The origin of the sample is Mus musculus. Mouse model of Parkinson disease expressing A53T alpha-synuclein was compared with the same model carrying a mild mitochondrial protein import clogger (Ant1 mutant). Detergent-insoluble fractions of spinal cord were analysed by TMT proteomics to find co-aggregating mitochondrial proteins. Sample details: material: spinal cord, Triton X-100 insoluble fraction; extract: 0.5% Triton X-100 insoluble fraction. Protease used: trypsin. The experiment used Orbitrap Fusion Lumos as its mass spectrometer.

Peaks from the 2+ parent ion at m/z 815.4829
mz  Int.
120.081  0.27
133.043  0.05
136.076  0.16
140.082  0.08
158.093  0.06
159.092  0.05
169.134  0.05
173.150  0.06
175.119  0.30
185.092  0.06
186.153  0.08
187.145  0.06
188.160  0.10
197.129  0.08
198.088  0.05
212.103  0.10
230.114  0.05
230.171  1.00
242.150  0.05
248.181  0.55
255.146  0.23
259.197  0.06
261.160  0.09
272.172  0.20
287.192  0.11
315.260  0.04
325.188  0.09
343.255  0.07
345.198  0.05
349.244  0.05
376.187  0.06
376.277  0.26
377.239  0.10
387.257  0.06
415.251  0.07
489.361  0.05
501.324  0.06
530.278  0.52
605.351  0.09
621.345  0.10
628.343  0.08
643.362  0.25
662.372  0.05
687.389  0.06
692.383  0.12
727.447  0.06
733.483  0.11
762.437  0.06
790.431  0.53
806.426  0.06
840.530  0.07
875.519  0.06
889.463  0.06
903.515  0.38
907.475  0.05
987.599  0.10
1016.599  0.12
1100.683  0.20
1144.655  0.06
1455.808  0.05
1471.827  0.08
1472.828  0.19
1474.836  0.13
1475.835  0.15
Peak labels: 175.119 is y1 +R, 272.172 is y2 +P, 727.447 is y6, 840.530 is y7 +I, 987.599 is y8 +F, 1100.683 is y9 +I, 287.192 is b1 +(tmt)-G, 415.251 is b2 +Q, 530.278 is b3 +D, 643.362 is b4 +I, 790.431 is b5 +F, 903.515 is b6 +I, 1016.599 is b7 +I, 1144.655 is b8 +Q, 158.093 is y1-NH3, 255.146 is y2-NH3, 259.197 is a1, 387.257 is a2, 762.437 is a5, 875.519 is a6, 212.103 is int QT-H2O, 230.114 is int QT, 242.150 is int IQ, 261.160 is int IF, 376.187 is int DIF, 120.081 is immonium F, 230.171 is whole tag
Leading candidate: (tmt)-GQDIFIIQTIPR
Confidence: 0.99
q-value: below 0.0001 | Source protein: Phosphoribosyl pyrophosphate synthase-associated protein 1 (Prpsap1, Q9D0M1) | Location: 57-68 | Species: Mus musculus | Precursor neutral mass: 1628.951 Da
Another precursor seems to contribute: (tmt)-DLYANTVLSGGTTMYPGIADR [z=3] - 621.345 is b3, 628.343 is y6, 692.383 is b4, 806.426 is b5, 907.475 is b6